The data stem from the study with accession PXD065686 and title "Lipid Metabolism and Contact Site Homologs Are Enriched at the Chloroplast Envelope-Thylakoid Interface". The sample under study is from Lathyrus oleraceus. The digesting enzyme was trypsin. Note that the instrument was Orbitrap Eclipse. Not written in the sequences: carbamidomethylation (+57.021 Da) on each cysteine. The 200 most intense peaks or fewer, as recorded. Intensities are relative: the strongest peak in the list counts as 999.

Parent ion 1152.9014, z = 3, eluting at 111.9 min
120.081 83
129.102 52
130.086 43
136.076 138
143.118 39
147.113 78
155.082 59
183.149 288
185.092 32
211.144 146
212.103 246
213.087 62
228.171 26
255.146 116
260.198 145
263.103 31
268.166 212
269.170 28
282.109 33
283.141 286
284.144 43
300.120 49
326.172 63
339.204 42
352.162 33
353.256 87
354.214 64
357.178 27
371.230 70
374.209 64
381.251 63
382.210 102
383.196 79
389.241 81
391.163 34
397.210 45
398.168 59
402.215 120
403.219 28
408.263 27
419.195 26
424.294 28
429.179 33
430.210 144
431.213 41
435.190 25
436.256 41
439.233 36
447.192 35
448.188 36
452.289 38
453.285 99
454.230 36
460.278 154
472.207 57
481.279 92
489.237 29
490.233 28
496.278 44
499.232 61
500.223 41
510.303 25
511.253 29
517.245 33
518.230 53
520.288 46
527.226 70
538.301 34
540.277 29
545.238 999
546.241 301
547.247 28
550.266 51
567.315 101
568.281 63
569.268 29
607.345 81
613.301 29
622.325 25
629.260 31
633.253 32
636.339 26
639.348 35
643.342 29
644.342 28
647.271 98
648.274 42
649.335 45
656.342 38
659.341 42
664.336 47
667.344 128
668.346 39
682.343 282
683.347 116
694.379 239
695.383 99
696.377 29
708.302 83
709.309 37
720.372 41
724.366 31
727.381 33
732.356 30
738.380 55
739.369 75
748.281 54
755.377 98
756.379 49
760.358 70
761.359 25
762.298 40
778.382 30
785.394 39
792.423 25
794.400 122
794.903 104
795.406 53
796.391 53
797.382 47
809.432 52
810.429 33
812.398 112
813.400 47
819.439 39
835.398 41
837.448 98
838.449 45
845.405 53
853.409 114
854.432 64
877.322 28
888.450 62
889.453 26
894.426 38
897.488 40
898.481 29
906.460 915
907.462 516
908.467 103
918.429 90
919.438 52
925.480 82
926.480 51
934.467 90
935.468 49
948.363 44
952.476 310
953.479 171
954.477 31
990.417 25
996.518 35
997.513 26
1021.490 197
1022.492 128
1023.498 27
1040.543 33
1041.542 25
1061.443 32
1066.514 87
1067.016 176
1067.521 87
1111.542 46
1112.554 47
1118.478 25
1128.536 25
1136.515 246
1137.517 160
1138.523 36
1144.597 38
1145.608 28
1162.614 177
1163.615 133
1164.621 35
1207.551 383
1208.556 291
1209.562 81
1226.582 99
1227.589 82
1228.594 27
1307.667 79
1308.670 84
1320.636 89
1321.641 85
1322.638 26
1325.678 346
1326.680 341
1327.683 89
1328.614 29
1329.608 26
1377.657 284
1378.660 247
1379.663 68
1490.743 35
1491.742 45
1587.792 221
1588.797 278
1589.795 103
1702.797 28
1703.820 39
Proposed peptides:
#1 VGGGPLGEGLDPLYPGGAFDPLGLADDPDSFAELK (confidence 99%)
Chemical formula: C157H234N36O52 | Theoretical neutral mass: 3455.6773 Da | Precursor error: +1.5 ppm | Explained intensity: 73% | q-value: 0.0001
Ions assigned:
147.113	y1
260.198	y2
389.241	y3
460.278	y4
607.345	y5
694.379	y6
906.460	y8
1021.490	y9
1136.515	y10
1207.551	y11
1320.636	y12
1377.657	y13
1490.743	y14
1587.792	y15
794.400	y15^2+
1066.514	y21^2+
481.279	b6
538.301	b7
667.344	b8
724.366	b9
837.448	b10
952.476	b11
1162.614	b13
1325.678	b14
130.086	y1-NH3
371.230	y3-H2O
888.450	y8-H2O
785.394	y15-H2O^2+
520.288	b7-H2O
649.335	b8-H2O
819.439	b10-H2O
934.467	b11-H2O
1144.597	b13-H2O
1307.667	b14-H2O
129.102	a2
453.285	a6
510.303	a7
639.348	a8
155.082	int(GP)
183.149	int(PL-CO)
185.092	int(DP-CO)
211.144	int(PL)
212.103	int(GGP)
213.087	int(DP)
263.103	int(FD)
268.166	int(GPL)
282.109	int(PDS-H2O)
283.141	int(PGGA)
300.120	int(PDS)
326.172	int(LDP)
357.178	int(LGEG)
374.209	int(PLY)
381.251	int(PLGL)
383.196	int(GLDP)
391.163	int(GAFD)
397.210	int(PLGE)
430.210	int(PGGAF)
435.190	int(SFAE)
447.192	int(PDSF)
452.289	int(PLGLA)
454.230	int(PLGEG)
489.237	int(DPLY)
545.238	int(PGGAFD)
567.315	int(PLGEGL)
647.271	int(PDSFAE)
120.081	imm. F
136.076	imm. Y
269.170	int(GPL) iso1
284.144	int(PGGA) iso1
431.213	int(PGGAF) iso1
546.241	int(PGGAFD) iso1
547.247	int(PGGAFD) iso2
648.274	int(PDSFAE) iso1
668.346	b8 iso1
695.383	y6 iso1
794.903	y15^2+ iso1
795.406	y15^2+ iso2
838.449	b10 iso1
889.453	y8-H2O iso1
907.462	y8 iso1
908.467	y8 iso2
935.468	b11-H2O iso1
953.479	b11 iso1
954.477	b11 iso2
1022.492	y9 iso1
1023.498	y9 iso2
1067.016	y21^2+ iso1
1067.521	y21^2+ iso2
1137.517	y10 iso1
1138.523	y10 iso2
1145.608	b13-H2O iso1
1163.615	b13 iso1
1164.621	b13 iso2
1208.556	y11 iso1
1209.562	y11 iso2
1308.670	b14-H2O iso1
1321.641	y12 iso1
1322.638	y12 iso2
1326.680	b14 iso1
1327.683	b14 iso2
1378.660	y13 iso1
1379.663	y13 iso2
1491.742	y14 iso1
1588.797	y15 iso1
1589.795	y15 iso2